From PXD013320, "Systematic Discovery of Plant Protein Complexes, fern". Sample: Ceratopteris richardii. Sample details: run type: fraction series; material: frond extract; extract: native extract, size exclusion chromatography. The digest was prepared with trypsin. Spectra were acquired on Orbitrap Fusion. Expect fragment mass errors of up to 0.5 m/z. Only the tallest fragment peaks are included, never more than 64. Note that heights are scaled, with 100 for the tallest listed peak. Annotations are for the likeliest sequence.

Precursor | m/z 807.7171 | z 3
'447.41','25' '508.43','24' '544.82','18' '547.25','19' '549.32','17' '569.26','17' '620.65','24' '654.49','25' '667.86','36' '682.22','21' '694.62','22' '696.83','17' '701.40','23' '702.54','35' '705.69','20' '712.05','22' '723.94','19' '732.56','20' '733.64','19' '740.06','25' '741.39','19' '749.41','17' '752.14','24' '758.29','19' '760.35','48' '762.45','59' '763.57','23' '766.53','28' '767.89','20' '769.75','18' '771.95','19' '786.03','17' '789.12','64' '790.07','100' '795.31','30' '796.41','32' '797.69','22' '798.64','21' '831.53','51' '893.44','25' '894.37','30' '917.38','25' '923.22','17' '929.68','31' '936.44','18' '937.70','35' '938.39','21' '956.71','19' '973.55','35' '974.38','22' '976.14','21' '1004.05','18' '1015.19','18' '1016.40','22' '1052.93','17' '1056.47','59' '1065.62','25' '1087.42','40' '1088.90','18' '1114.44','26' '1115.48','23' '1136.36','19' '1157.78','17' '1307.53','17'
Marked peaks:
mz,ion
547.25,y5
760.35,y7 +NV
973.55,y9 +NV
1087.42,y10 +N
1307.53,y12 +GY
654.49,y12^2
508.43,b11^2
1114.44,b12 +V
667.86,b14^2 +GY
831.53,b17^2 +NNV
937.70,b19^2 +NV
795.31,b9-H2O
974.38,y9+i
1115.48,b12+i
Possible identities:
1. AAGGHAFSNMAVGYNNVNVEAATR | 90%
Molecular formula: C102H157N33O34S
Theoretical neutral mass: 2420.1291 Da
Mass error: +0.1 ppm
Matched intensity: 25%
Bond coverage: 6 of 23
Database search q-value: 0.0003
Protein's organism: Ceratopteris richardii
Order not shown by the fragments: A1-A11, G13-Y14, N16-V17, N18-V19, E20-R24